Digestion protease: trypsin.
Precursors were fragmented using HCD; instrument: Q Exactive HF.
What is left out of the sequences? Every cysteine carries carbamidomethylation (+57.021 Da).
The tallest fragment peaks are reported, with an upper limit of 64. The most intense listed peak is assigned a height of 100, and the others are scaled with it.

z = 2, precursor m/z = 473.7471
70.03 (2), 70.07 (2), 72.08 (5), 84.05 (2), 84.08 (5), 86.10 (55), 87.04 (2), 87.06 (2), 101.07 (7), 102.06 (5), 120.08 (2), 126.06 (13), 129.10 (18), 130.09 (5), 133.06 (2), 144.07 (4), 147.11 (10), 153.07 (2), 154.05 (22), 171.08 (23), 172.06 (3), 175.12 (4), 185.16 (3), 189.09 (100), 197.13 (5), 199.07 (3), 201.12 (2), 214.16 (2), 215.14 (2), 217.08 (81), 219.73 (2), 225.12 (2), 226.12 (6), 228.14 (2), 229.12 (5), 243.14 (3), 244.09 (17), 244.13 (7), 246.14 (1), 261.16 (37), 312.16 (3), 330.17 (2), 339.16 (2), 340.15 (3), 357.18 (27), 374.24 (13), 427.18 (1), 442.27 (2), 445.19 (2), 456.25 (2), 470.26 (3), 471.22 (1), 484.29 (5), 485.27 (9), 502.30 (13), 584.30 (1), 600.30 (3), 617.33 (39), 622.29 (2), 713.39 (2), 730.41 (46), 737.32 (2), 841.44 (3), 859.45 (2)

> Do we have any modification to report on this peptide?
No, none to report.

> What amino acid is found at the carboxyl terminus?
K = lysine.

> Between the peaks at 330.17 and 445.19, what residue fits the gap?
The gap amounts to 115.02; the matching residue is aspartate (D) at residue mass 115.03.

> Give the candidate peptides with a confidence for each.
  SEIDQINK [99%]

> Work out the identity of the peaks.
[(147.11, "y1"), (261.16, "y2"), (374.24, "y3"), (502.30, "y4"), (617.33, "y5"), (730.41, "y6"), (859.45, "y7"), (217.08, "b2"), (330.17, "b3"), (445.19, "b4"), (129.10, "y1-H2O"), (130.09, "y1-NH3"), (243.14, "y2-H2O"), (244.13, "y2-NH3"), (484.29, "y4-H2O"), (485.27, "y4-NH3"), (600.30, "y5-NH3"), (713.39, "y6-NH3"), (841.44, "y7-H2O"), (199.07, "b2-H2O"), (312.16, "b3-H2O"), (427.18, "b4-H2O"), (189.09, "a2"), (201.12, "int. ID-CO"), (228.14, "int. IN"), (229.12, "int. ID"), (244.09, "int. DQ"), (357.18, "int. IDQ"), (470.26, "int. IDQI"), (471.22, "int. DQIN"), (84.05, "E-H2O immonium"), (84.08, "K-NH3 immonium"), (86.10, "L/I immonium"), (87.06, "N immonium"), (101.07, "Q immonium"), (102.06, "E immonium")]